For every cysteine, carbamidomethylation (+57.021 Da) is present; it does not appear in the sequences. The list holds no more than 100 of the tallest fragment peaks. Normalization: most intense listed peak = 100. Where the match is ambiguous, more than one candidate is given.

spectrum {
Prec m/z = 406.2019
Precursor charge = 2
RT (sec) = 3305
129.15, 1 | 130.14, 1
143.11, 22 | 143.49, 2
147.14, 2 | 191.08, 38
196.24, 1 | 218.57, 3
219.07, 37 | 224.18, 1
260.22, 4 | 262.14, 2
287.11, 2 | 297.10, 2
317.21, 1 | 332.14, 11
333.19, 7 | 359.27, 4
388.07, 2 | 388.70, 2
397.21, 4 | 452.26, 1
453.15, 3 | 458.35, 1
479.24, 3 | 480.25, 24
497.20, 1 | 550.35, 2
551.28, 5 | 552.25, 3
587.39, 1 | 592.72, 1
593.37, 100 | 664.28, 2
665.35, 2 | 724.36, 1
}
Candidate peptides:
  SMLFADK (confident)
Modifications: none; Formula: C36H58N8O11S; Monoisotopic mass: 810.3946 Da; Mass error: -6.6 ppm; Organism: Prymnesium parvum; Precursor neutral mass: 810.389 Da
Marked peaks:
m/z 147.14: y1
m/z 262.14: y2
m/z 333.19: y3
m/z 480.25: y4
m/z 593.37: y5
m/z 219.07: b2
m/z 332.14: b3
m/z 479.24: b4
m/z 665.35: b6
m/z 191.08: a2
m/z 397.21: parent-H2O²⁺

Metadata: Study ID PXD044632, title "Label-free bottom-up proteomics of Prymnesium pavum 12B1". The sample analysed here came from Prymnesium parvum. Sample conditions: strain: 12B1; material: lyophilized cell pellet; extract: tryptic peptides (urea/SDS lysate). The enzyme used for digestion was trypsin. Setup: Orbitrap Fusion, CID. Fragment m/z values are accurate only to about 0.5.